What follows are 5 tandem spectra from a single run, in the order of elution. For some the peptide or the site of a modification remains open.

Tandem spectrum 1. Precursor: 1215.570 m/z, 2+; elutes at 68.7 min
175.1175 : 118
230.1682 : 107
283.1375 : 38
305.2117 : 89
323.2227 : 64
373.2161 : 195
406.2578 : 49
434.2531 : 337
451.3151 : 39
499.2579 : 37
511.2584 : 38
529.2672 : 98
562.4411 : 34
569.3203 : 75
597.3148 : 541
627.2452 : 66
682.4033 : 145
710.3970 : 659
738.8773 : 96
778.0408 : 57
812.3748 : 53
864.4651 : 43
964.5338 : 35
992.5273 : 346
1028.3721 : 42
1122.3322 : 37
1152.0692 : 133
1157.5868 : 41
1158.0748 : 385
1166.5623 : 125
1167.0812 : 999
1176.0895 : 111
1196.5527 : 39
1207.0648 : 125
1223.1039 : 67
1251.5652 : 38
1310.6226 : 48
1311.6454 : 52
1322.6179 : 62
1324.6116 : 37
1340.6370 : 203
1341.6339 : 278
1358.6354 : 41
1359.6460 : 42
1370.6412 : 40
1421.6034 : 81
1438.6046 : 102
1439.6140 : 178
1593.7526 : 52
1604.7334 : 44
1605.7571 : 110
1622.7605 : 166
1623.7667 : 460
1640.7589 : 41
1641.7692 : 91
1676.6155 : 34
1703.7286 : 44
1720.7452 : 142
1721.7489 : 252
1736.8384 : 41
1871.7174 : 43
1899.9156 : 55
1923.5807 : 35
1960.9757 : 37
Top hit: [TMTpro]-EYIPGQPPLSQSSDSS[Phospho]PTR
Certainty: fair
Also possible: [TMTpro]-EYIPGQPPLSQSSDS[Phospho]SPTR (speculative)
The fragments leave the site open.
From protein: Bifunctional glutamate/proline--tRNA ligase (EPRS1, P07814) | Observed mass: 2429.125 Da
Fragment matches (first sequence):
175.1175 : 118 y1
230.1682 : 107 ?
283.1375 : 38 int(PGQ)
305.2117 : 89 intact tag
323.2227 : 64 ?
373.2161 : 195 y3
406.2578 : 49 a1
434.2531 : 337 b1
451.3151 : 39 ?
499.2579 : 37 ?
511.2584 : 38 ?
529.2672 : 98 y5-H3PO4
562.4411 : 34 ?
569.3203 : 75 a2
597.3148 : 541 b2
627.2452 : 66 y5
682.4033 : 145 a3
710.3970 : 659 b3
738.8773 : 96 ?
778.0408 : 57 ?
812.3748 : 53 ?
864.4651 : 43 b5
964.5338 : 35 a6
992.5273 : 346 b6
1028.3721 : 42 ?
1122.3322 : 37 ?
1152.0692 : 133 ?
1157.5868 : 41 ?
1158.0748 : 385 ?
1166.5623 : 125 ?
1167.0812 : 999 ?
1176.0895 : 111 ?
1196.5527 : 39 ?
1207.0648 : 125 precursor-NH3^2
1223.1039 : 67 ?
1251.5652 : 38 ?
1310.6226 : 48 ?
1311.6454 : 52 ?
1322.6179 : 62 ?
1324.6116 : 37 ?
1340.6370 : 203 y13-H3PO4
1341.6339 : 278 y13-H3PO4 iso1
1358.6354 : 41 ?
1359.6460 : 42 ?
1370.6412 : 40 ?
1421.6034 : 81 ?
1438.6046 : 102 y13
1439.6140 : 178 y13 iso1
1593.7526 : 52 ?
1604.7334 : 44 ?
1605.7571 : 110 ?
1622.7605 : 166 y16-H3PO4
1623.7667 : 460 ?
1640.7589 : 41 ?
1641.7692 : 91 ?
1676.6155 : 34 ?
1703.7286 : 44 ?
1720.7452 : 142 y16
1721.7489 : 252 y16 iso1
1736.8384 : 41 ?
1871.7174 : 43 ?
1899.9156 : 55 ?
1923.5807 : 35 ?
1960.9757 : 37 ?

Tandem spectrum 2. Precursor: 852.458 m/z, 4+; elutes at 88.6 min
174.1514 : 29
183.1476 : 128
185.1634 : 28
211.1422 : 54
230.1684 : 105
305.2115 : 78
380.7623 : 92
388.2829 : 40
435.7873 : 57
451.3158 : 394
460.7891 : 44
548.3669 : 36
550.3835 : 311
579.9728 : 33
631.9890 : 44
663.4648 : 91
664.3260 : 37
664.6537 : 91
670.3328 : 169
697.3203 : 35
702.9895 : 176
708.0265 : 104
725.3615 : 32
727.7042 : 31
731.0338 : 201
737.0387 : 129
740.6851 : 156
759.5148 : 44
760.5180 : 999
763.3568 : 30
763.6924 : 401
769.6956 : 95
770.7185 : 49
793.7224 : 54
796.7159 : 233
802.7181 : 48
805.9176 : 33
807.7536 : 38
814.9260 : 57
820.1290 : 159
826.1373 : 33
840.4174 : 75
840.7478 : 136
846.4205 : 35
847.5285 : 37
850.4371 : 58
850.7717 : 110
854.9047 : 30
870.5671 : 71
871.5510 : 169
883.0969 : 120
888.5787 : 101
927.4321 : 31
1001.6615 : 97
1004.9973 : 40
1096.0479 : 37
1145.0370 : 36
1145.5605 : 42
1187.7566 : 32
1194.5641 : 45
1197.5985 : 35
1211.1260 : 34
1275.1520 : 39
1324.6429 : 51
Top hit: [TMTpro]-NK[TMTpro]S[Phospho]TSSAMSGSHQDLSVIQPIVK[TMTpro]
Certainty: tentative
Also possible: [TMTpro]-NK[TMTpro]STSSAMSGS[Phospho]HQDLSVIQPIVK[TMTpro] (speculative); [TMTpro]-NK[TMTpro]STSSAMS[Phospho]GSHQDLSVIQPIVK[TMTpro] (speculative); [TMTpro]-NK[TMTpro]STSS[Phospho]AMSGSHQDLSVIQPIVK[TMTpro] (speculative)
The fragments leave the site open.
Observed mass: 3405.803 Da
Fragment matches (first sequence):
174.1514 : 29 ?
183.1476 : 128 int(PI-CO)
185.1634 : 28 ?
211.1422 : 54 int(PI)
230.1684 : 105 ?
305.2115 : 78 intact tag
380.7623 : 92 y4^2
388.2829 : 40 ?
435.7873 : 57 ?
451.3158 : 394 y1
460.7891 : 44 b3-H3PO4^2
548.3669 : 36 ?
550.3835 : 311 y2
579.9728 : 33 ?
631.9890 : 44 ?
663.4648 : 91 y3
664.3260 : 37 ?
664.6537 : 91 b13^3
670.3328 : 169 ?
697.3203 : 35 ?
702.9895 : 176 b14^3
708.0265 : 104 ?
725.3615 : 32 ?
727.7042 : 31 ?
731.0338 : 201 ?
737.0387 : 129 ?
740.6851 : 156 b15^3
759.5148 : 44 ?
760.5180 : 999 y4
763.3568 : 30 ?
763.6924 : 401 ?
769.6956 : 95 b16^3
770.7185 : 49 ?
793.7224 : 54 ?
796.7159 : 233 ?
802.7181 : 48 b17^3
805.9176 : 33 ?
807.7536 : 38 ?
814.9260 : 57 b11-H3PO4^2
820.1290 : 159 ?
826.1373 : 33 ?
840.4174 : 75 b18^3
840.7478 : 136 b18^3 iso1
846.4205 : 35 ?
847.5285 : 37 ?
850.4371 : 58 ?
850.7717 : 110 ?
854.9047 : 30 b11-H2O^2
870.5671 : 71 ?
871.5510 : 169 y5-NH3
883.0969 : 120 b19^3
888.5787 : 101 y5
927.4321 : 31 ?
1001.6615 : 97 y6
1004.9973 : 40 b14-H3PO4^2
1096.0479 : 37 ?
1145.0370 : 36 b16-H2O^2
1145.5605 : 42 ?
1187.7566 : 32 y8
1194.5641 : 45 b17-H2O^2
1197.5985 : 35 ?
1211.1260 : 34 b18-H3PO4^2
1275.1520 : 39 b19-H3PO4^2
1324.6429 : 51 ?

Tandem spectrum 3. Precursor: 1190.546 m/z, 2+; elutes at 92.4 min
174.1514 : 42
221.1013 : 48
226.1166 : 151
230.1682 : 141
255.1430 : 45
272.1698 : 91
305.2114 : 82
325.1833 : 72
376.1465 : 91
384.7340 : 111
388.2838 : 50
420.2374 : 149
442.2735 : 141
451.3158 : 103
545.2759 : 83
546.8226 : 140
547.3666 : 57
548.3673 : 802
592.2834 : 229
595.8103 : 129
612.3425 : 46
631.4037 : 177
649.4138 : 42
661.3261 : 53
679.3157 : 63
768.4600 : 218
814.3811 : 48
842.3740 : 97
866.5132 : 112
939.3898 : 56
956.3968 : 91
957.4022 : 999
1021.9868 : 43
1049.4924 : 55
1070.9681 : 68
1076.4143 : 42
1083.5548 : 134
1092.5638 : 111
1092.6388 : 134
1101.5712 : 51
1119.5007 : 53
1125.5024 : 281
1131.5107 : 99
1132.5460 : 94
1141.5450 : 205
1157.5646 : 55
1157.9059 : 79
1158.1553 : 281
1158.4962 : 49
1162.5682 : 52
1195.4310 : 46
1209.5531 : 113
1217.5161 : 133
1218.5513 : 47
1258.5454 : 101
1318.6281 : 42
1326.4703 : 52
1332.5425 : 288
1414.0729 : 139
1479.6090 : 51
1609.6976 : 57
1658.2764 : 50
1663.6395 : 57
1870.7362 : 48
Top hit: [TMTpro]-AGMSS[Phospho]NQSISS[Phospho]PVLDAVPR
Certainty: speculative
Also possible: [TMTpro]-AGMS[Phospho]SNQSISS[Phospho]PVLDAVPR (speculative); [TMTpro]-AGMSSNQS[Phospho]ISS[Phospho]PVLDAVPR (speculative); [TMTpro]-AGMSS[Phospho]NQSIS[Phospho]SPVLDAVPR (speculative)
The fragments leave the site open.
Observed mass: 2379.077 Da
Fragment matches (first sequence):
174.1514 : 42 ?
221.1013 : 48 ?
226.1166 : 151 ?
230.1682 : 141 ?
255.1430 : 45 y2-NH3
272.1698 : 91 y2
305.2114 : 82 ?
325.1833 : 72 ?
376.1465 : 91 ?
384.7340 : 111 ?
388.2838 : 50 ?
420.2374 : 149 ?
442.2735 : 141 y4
451.3158 : 103 ?
545.2759 : 83 ?
546.8226 : 140 ?
547.3666 : 57 ?
548.3673 : 802 ?
592.2834 : 229 ?
595.8103 : 129 ?
612.3425 : 46 ?
631.4037 : 177 ?
649.4138 : 42 ?
661.3261 : 53 ?
679.3157 : 63 ?
768.4600 : 218 ?
814.3811 : 48 ?
842.3740 : 97 ?
866.5132 : 112 y8
939.3898 : 56 ?
956.3968 : 91 ?
957.4022 : 999 ?
1021.9868 : 43 ?
1049.4924 : 55 b8-H3PO4
1070.9681 : 68 ?
1076.4143 : 42 ?
1083.5548 : 134 ?
1092.5638 : 111 ?
1092.6388 : 134 ?
1101.5712 : 51 ?
1119.5007 : 53 ?
1125.5024 : 281 ?
1131.5107 : 99 ?
1132.5460 : 94 ?
1141.5450 : 205 precursor-H3PO4^2
1157.5646 : 55 ?
1157.9059 : 79 ?
1158.1553 : 281 ?
1158.4962 : 49 ?
1162.5682 : 52 b9-H3PO4
1195.4310 : 46 ?
1209.5531 : 113 ?
1217.5161 : 133 ?
1218.5513 : 47 ?
1258.5454 : 101 ?
1318.6281 : 42 ?
1326.4703 : 52 ?
1332.5425 : 288 ?
1414.0729 : 139 ?
1479.6090 : 51 ?
1609.6976 : 57 ?
1658.2764 : 50 ?
1663.6395 : 57 ?
1870.7362 : 48 ?

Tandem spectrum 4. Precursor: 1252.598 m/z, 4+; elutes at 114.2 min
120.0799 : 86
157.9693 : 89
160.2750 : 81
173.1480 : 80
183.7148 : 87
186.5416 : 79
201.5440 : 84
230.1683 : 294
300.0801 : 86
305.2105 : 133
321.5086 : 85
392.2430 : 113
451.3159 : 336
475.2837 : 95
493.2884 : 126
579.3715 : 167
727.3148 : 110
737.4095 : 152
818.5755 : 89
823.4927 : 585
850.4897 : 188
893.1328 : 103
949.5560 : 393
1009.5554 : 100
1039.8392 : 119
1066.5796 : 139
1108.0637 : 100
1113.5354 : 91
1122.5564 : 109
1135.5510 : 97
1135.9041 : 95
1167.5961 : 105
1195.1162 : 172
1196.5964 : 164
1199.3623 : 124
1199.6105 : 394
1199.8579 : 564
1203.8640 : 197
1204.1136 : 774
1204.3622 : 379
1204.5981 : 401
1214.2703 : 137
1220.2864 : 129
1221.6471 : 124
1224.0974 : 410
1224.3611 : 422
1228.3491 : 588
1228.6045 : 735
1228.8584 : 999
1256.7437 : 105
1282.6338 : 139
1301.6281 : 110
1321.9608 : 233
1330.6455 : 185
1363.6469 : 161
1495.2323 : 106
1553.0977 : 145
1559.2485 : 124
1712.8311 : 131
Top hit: [TMTpro]-STPFIVPS[Phospho]S[Phospho]PTEQEGRQDK[TMTpro]PMDTSVLSEEGGEPFQK[TMTpro]
Certainty: tentative
Also possible: [TMTpro]-STPFIVPSS[Phospho]PTEQEGRQDK[TMTpro]PMDTSVLS[Phospho]EEGGEPFQK[TMTpro] (speculative); [TMTpro]-STPFIVPSS[Phospho]PTEQEGRQDK[TMTpro]PMDTS[Phospho]VLSEEGGEPFQK[TMTpro] (speculative)
The fragments leave the site open.
Observed mass: 5006.363 Da
Fragment matches (first sequence):
120.0799 : 86 imm. F
157.9693 : 89 ?
160.2750 : 81 ?
173.1480 : 80 ?
183.7148 : 87 ?
186.5416 : 79 ?
201.5440 : 84 ?
230.1683 : 294 ?
300.0801 : 86 ?
305.2105 : 133 intact tag
321.5086 : 85 ?
392.2430 : 113 b1
451.3159 : 336 y1
475.2837 : 95 b2-H2O
493.2884 : 126 b2
579.3715 : 167 y2
727.3148 : 110 ?
737.4095 : 152 b4
818.5755 : 89 ?
823.4927 : 585 y4
850.4897 : 188 b5
893.1328 : 103 ?
949.5560 : 393 b6
1009.5554 : 100 y6
1039.8392 : 119 ?
1066.5796 : 139 y7
1108.0637 : 100 ?
1113.5354 : 91 ?
1122.5564 : 109 ?
1135.5510 : 97 ?
1135.9041 : 95 ?
1167.5961 : 105 ?
1195.1162 : 172 ?
1196.5964 : 164 ?
1199.3623 : 124 ?
1199.6105 : 394 ?
1199.8579 : 564 ?
1203.8640 : 197 ?
1204.1136 : 774 ?
1204.3622 : 379 ?
1204.5981 : 401 ?
1214.2703 : 137 ?
1220.2864 : 129 ?
1221.6471 : 124 ?
1224.0974 : 410 ?
1224.3611 : 422 ?
1228.3491 : 588 ?
1228.6045 : 735 ?
1228.8584 : 999 ?
1256.7437 : 105 ?
1282.6338 : 139 b9-H3PO4
1301.6281 : 110 ?
1321.9608 : 233 ?
1330.6455 : 185 ?
1363.6469 : 161 ?
1495.2323 : 106 ?
1553.0977 : 145 ?
1559.2485 : 124 ?
1712.8311 : 131 ?

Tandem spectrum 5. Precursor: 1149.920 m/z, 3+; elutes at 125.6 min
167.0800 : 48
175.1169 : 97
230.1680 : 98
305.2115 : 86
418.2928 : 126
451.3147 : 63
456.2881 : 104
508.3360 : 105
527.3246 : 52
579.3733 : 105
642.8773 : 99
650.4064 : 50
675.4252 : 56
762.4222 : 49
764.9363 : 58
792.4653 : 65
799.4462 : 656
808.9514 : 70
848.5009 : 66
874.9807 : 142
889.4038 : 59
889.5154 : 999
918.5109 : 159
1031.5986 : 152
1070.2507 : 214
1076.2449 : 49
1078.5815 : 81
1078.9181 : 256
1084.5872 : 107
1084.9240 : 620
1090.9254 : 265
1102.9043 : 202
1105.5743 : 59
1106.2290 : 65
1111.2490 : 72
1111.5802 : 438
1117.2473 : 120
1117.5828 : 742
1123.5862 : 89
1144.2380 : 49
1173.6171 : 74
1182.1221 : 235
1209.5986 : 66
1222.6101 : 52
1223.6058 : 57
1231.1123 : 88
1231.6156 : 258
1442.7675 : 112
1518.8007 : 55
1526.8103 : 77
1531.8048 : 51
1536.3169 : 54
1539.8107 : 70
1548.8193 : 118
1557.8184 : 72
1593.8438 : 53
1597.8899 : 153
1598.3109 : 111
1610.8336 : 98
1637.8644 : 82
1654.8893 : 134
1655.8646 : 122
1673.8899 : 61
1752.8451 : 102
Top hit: [TMTpro]-LSGINEIPRPFS[Phospho]PPVTSNTS[Phospho]PPPAAPLAR
Certainty: fair
Observed mass: 3446.738 Da
Fragment matches:
167.0800 : 48 ?
175.1169 : 97 y1
230.1680 : 98 ?
305.2115 : 86 intact tag
418.2928 : 126 b1
451.3147 : 63 ?
456.2881 : 104 y4
508.3360 : 105 ?
527.3246 : 52 y5
579.3733 : 105 ?
642.8773 : 99 b9^2
650.4064 : 50 ?
675.4252 : 56 b4
762.4222 : 49 ?
764.9363 : 58 b11^2
792.4653 : 65 y8
799.4462 : 656 b12-H3PO4^2
808.9514 : 70 ?
848.5009 : 66 ?
874.9807 : 142 ?
889.4038 : 59 ?
889.5154 : 999 y9
918.5109 : 159 b6
1031.5986 : 152 b7
1070.2507 : 214 ?
1076.2449 : 49 ?
1078.5815 : 81 ?
1078.9181 : 256 ?
1084.5872 : 107 ?
1084.9240 : 620 ?
1090.9254 : 265 ?
1102.9043 : 202 ?
1105.5743 : 59 ?
1106.2290 : 65 ?
1111.2490 : 72 ?
1111.5802 : 438 ?
1117.2473 : 120 precursor-H3PO4^3
1117.5828 : 742 ?
1123.5862 : 89 ?
1144.2380 : 49 precursor-NH3^3
1173.6171 : 74 y12-H3PO4
1182.1221 : 235 ?
1209.5986 : 66 ?
1222.6101 : 52 ?
1223.6058 : 57 ?
1231.1123 : 88 b20-H3PO4^2
1231.6156 : 258 ?
1442.7675 : 112 ?
1518.8007 : 55 ?
1526.8103 : 77 ?
1531.8048 : 51 ?
1536.3169 : 54 ?
1539.8107 : 70 ?
1548.8193 : 118 ?
1557.8184 : 72 y16-H3PO4
1593.8438 : 53 ?
1597.8899 : 153 b12-H3PO4
1598.3109 : 111 ?
1610.8336 : 98 ?
1637.8644 : 82 ?
1654.8893 : 134 ?
1655.8646 : 122 ?
1673.8899 : 61 ?
1752.8451 : 102 y17

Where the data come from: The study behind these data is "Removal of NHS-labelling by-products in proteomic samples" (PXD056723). The study's record names Homo sapiens and Bos taurus. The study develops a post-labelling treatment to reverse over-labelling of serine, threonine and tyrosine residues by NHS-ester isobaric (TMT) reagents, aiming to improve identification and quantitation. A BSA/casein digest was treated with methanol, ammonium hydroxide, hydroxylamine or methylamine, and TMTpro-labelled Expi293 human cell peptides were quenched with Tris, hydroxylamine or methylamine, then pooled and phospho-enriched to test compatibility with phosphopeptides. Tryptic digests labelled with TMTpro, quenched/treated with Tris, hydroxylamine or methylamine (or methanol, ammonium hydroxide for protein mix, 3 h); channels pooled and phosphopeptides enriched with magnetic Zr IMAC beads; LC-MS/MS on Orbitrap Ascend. The sample: strain: Expi293; material: cell line tryptic peptides; treatment: pooled quench conditions; extract: phosphopeptide enriched (Zr IMAC); pooled channels: Tris, hydroxylamine, methylamine quench. Peptides were produced with trypsin as the protease. Spectra from Orbitrap Ascend, fragmentation method HCD.